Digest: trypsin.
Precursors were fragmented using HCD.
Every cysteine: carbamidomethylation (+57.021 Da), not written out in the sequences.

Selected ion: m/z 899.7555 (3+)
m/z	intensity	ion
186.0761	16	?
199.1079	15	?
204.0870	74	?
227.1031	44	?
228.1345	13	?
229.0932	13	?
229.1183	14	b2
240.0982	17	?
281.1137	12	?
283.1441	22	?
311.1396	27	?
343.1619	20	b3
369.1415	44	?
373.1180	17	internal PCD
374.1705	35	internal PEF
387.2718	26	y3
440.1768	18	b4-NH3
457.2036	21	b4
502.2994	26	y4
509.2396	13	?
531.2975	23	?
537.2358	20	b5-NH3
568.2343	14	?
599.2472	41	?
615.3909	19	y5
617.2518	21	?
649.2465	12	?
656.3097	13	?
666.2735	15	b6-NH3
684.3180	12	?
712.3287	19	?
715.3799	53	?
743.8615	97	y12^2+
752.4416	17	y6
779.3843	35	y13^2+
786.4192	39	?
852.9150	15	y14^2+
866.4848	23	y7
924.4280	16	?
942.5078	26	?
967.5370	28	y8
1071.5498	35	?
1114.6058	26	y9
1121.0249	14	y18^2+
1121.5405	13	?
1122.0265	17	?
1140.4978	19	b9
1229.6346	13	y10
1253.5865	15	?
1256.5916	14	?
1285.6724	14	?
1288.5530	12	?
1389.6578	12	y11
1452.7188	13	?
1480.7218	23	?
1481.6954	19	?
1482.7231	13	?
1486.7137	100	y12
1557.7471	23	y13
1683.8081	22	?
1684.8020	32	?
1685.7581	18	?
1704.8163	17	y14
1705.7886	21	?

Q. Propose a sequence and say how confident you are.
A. IDNNPEFYFAPCDFTNHIDIVR (99%)

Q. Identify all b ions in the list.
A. b2, b3, b4 and b9.